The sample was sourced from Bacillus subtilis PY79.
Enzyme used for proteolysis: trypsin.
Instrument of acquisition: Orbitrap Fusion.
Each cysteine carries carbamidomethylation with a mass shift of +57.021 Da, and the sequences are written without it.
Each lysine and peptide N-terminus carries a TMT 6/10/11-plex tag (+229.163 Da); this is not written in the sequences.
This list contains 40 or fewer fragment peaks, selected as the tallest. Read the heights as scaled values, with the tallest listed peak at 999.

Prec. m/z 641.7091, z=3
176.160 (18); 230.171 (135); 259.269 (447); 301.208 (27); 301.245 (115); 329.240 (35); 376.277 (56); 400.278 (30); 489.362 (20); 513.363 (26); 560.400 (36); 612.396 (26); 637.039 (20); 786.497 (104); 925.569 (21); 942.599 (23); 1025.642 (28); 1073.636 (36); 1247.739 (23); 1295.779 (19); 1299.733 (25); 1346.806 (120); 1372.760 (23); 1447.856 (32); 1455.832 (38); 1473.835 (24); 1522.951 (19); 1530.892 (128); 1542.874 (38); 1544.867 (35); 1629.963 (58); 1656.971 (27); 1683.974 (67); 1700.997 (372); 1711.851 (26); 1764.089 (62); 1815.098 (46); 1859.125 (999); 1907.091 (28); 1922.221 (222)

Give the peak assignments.
y1 +K 376.277, y2 +I 489.362, y3 +A 560.400, y5 +PE 786.497, y6 +R 942.599, y9 +FGT 1247.739, y10 +V 1346.806, y11 +T 1447.856, b1 +V 329.240, y6-NH3 925.569, y7-H2O 1025.642, y12-CH4SO 1530.892, b4-CH4SO 612.396, b8-CH4SO 1073.636, b10-CH4SO 1299.733, a1 301.245, cleaved tag 230.171

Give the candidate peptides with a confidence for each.
VM(ox)TVFGTRPEAIK (confidence 99%)

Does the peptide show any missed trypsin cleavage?
Missed cleavages: none.